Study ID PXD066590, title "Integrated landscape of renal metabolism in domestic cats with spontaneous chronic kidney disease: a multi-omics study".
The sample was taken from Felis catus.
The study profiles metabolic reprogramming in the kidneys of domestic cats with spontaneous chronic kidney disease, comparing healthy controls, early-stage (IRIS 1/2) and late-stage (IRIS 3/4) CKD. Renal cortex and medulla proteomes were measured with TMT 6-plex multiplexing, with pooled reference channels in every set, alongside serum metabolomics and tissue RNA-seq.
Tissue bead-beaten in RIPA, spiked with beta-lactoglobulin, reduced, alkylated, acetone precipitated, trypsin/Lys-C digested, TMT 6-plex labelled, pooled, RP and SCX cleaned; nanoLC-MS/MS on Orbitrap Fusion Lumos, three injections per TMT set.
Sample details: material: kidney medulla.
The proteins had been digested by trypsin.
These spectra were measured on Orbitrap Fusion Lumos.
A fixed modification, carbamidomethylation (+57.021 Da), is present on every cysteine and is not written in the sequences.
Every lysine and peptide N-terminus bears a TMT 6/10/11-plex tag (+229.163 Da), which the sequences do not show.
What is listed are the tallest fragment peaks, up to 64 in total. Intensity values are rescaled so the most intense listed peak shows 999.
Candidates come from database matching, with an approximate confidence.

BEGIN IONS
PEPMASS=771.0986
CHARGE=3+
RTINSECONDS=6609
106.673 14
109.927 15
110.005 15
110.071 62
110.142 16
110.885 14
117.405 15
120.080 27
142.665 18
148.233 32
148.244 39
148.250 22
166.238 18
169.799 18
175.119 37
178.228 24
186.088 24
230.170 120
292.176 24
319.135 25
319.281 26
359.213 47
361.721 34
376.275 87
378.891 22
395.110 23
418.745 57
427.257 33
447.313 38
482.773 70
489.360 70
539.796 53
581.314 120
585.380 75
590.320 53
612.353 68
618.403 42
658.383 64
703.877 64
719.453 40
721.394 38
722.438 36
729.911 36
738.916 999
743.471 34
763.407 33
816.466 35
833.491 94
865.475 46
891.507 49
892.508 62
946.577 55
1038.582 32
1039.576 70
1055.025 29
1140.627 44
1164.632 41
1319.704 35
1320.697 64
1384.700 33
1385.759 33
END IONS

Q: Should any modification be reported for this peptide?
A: No modification to report.

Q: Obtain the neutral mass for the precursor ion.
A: Neutral mass: 2310.274 Da; formula: (m/z − 1.00728) × 3.

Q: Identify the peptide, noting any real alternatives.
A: ELLHNQNTWLNTELK
Probability correct: 0.99

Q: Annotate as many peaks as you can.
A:
376.275: y1
489.360: y2
618.403: y3
719.453: y4
833.491: y5
946.577: y6
359.213: b1
585.380: b3
722.438: b4
361.721: b4²⁺
418.745: b5²⁺
482.773: b6²⁺
539.796: b7²⁺
590.320: b8²⁺
816.466: y5-NH3
581.314: b8-H2O²⁺
110.071: immonium H
230.170: cleaved tag

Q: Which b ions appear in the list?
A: b1, b3, b4, b5, b6, b7 and b8.

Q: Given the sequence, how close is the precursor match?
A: Calculated m/z 771.0985 implies an error of +0.1 ppm.